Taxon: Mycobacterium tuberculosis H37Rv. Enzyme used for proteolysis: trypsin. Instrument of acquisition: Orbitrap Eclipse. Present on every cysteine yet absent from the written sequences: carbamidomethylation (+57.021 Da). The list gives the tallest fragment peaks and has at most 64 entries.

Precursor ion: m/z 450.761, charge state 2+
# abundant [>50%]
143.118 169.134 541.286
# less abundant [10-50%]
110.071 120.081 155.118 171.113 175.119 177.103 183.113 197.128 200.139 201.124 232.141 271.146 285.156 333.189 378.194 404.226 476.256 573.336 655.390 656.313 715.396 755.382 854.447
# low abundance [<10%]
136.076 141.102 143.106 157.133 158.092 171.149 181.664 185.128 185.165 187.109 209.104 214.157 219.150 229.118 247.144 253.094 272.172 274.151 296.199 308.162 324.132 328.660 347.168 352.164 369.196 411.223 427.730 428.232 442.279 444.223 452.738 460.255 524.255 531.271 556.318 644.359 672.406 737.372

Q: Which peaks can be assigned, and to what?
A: 175.119 [y1] | 232.141 [y2] | 347.168 [y3] | 460.255 [y4] | 573.336 [y5] | 672.406 [y6] | 229.118 [b2] | 158.092 [y1-NH3] | 556.318 [y5-NH3] | 201.124 [a2]

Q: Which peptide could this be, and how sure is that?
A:
#1 DLVIIDGR [0.99]
Probable second peptide in the scan: GINIPVVDHATGR, 3+, precursor 450.25. Ions: 171.113 [b2] | 285.156 [b3] | 333.189 [y3] | 404.226 [y4] | 541.286 [y5] | 656.313 [y6] | 755.382 [y7] | 854.447 [y8]